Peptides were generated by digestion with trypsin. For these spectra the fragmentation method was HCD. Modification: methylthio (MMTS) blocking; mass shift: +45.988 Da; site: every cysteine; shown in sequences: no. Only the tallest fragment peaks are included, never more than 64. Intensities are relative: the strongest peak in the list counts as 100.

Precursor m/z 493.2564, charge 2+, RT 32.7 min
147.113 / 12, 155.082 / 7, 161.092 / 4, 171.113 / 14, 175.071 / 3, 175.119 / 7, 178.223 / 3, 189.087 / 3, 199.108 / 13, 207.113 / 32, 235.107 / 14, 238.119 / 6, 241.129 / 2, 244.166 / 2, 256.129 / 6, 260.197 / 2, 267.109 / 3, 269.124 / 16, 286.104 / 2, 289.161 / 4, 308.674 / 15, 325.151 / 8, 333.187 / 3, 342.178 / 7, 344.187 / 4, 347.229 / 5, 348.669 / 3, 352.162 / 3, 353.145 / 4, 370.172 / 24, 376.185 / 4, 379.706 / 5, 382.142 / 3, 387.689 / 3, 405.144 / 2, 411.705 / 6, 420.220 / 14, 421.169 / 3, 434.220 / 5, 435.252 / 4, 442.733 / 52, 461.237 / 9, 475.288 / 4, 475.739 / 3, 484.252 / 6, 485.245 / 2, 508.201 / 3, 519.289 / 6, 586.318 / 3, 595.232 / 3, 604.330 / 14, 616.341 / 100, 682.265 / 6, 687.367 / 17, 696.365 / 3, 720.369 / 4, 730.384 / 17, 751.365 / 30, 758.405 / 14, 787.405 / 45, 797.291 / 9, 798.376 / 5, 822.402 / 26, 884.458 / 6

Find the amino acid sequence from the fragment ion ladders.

Neutral mass 984.498 Da (precursor m/z 493.2564, 2+).

Reading the y ions from the C-terminus, with water plus a proton (19.018) as the start:
y1 175.119: +156.101 = R
y3 333.187: +158.068 = a gap, perhaps A + S, or G + T
y4 420.220: +87.033 = S
y5 519.289: +99.069 = V
y6 616.341: +97.052 = P
y7 730.384: +114.043 = N
y8 787.405: +57.021 = G
y9 884.458: +97.053 = P
MH+ exceeds the last y ion by 101.05, corresponding to T

b series, N-terminal end first, starting from the mass of a proton (1.007):
b2 199.108: +198.101 = a gap, perhaps P + T
b3 256.129: +57.021 = G
b4 370.172: +114.043 = N

Combined: TPGNPVS[158.068 Da]R. These steps give only the mass of each gap.

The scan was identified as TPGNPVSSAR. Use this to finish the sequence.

The gap of 158.068 is SA, calculated 158.069.
The peptide's calculated mass is 984.499 Da.

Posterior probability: 99%
Interpreted peaks: 155.08 internal PG, 171.11 a2, 175.07 internal SS, 175.12 y1, 199.11 b2, 238.12 b3-H2O, 256.13 b3, 269.12 internal PGN, 308.67 y6^2, 333.19 y3, 342.18 a4, 352.16 b4-H2O, 353.15 b4-NH3, 370.17 b4, 420.22 y4, 434.22 y9-NH3^2, 442.73 y9^2, 484.25 p-H2O^2, 519.29 y5, 616.34 y6, 730.38 y7, 787.41 y8, 884.46 y9
Probably co-isolated: YAM(+15.99)EQSIK, 2+, precursor 493.24. Ions: 147.11 y1, 235.11 b2, 260.20 y2, 347.23 y3, 382.14 b3, 475.29 y4, 604.33 y5, 751.37 y6, 822.40 y7